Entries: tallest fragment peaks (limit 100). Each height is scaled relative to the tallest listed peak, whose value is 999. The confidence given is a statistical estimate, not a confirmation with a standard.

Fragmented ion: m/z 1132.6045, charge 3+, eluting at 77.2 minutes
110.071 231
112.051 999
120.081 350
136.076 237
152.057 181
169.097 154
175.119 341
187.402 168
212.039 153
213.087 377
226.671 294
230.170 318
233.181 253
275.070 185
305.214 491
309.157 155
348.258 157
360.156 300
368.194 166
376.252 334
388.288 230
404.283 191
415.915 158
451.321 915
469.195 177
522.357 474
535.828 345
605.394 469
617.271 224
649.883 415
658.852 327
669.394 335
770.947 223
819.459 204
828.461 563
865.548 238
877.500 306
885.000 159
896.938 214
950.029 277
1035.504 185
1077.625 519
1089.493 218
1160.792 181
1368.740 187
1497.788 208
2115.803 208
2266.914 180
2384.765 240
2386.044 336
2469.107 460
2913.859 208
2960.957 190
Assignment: [+304.2071]-AFK[+304.2071]DIDIEDLEELDPDFIM[+15.9949]AK[+304.2071] [90%]
PTMs: a TMTpro tag on the N-terminus, a TMTpro tag on K3, oxidation on M19 and a TMTpro tag on K21 | Elemental formula: C135[13C]21H246N26[15N]6O48S | Theoretical neutral mass: 3394.8040 Da | Precursor error: -3.6 ppm | Backbone bonds with an ion: 9 of 20 | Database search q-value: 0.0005 | Protein match: Eukaryotic translation initiation factor 3 subunit A (EIF3A, Q14152) | Neutral mass: 3394.792 Da
Interpreted peaks: y1+ (451.32) | b9++ (828.46) | y7-CH4SO+ (1077.63) | intact tag (305.21) | y2+ (522.36) | y3-CH4SO+ (605.39) | b6++ (649.88) | immonium F (120.08) | b4++ (535.83) | y3+ (669.39) | b1+ (376.25) | int PDF (360.16) | y5-CH4SO+ (865.55) | b8++ (770.95) | b9-H2O++ (819.46) | b10++ (885.00) | a1+ (348.26)

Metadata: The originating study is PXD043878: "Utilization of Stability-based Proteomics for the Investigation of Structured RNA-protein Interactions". organism=Homo sapiens. Sample details: strain: LNCaP; material: nuclear lysate. Peptides were generated by digestion with trypsin. MS instrument: Orbitrap Exploris 480 | fragmentation: HCD.